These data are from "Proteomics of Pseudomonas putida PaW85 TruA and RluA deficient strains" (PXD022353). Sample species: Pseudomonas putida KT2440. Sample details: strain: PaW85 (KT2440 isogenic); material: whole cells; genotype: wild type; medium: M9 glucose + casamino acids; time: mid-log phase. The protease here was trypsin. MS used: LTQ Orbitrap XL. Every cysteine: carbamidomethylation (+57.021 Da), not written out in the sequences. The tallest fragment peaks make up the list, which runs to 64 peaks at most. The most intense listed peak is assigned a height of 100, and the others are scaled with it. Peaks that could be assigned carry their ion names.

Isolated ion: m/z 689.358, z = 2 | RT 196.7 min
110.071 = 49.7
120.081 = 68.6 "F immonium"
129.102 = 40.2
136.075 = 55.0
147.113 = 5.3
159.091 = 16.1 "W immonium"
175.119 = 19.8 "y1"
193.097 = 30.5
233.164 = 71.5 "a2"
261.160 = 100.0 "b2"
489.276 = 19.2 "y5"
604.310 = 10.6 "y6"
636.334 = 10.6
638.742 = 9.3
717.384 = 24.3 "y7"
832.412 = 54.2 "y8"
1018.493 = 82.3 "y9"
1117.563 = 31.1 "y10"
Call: LFVWDLDSGAVR (99%)
Mods: none
Calculated monoisotopic mass: 1376.7089 Da
Share of listed intensity explained: 71%
Bond coverage: 7 of 11
Organism: Pseudomonas putida
Order taken from the database: L1-F2, S8-V11